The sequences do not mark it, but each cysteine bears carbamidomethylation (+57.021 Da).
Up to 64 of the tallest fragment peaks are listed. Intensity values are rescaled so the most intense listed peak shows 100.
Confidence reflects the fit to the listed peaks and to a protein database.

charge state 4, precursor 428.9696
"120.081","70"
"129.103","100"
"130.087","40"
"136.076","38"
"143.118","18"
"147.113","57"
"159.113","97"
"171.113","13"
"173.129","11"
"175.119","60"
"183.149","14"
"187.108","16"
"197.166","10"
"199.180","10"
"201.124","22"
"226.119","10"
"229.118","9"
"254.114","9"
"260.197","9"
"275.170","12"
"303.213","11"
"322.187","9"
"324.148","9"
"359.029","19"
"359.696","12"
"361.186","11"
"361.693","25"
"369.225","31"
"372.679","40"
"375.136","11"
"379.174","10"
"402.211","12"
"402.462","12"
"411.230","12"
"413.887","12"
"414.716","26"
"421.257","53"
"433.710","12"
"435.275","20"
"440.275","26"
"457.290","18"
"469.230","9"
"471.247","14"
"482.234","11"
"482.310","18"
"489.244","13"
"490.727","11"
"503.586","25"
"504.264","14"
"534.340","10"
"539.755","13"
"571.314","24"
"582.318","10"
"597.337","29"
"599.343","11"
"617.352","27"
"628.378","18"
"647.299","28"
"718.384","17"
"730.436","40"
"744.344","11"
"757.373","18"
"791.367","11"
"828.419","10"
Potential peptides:
1. SVETGHLDGVFMHKR (99%)
Molecular formula: C74H117N23O22S
Precursor mass error: +1.7 ppm
Share of listed intensity explained: 25%
Measured neutral mass: 1711.849 Da
Order taken from the database: S1-V2, E3-G5, H6-V10
Fragment matches: 175.12 y1, 303.21 y2, 440.28 y3, 571.31 y4, 718.38 y5, 359.70 y5²⁺, 413.89 y10³⁺, 187.11 b2, 489.24 b10-H2O²⁺, 159.11 a2, 120.08 Imm-F

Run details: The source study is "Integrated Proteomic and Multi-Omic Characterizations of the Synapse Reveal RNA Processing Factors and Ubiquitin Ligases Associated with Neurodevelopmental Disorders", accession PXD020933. The study covers Homo sapiens and Mus musculus. Sample details: strain: hiPSC-derived induced neurons; material: induced neurons; time: 3 weeks; extract: postsynaptic density fraction. Proteins were digested with trypsin. The instrument was Q Exactive, and the fragmentation method was HCD.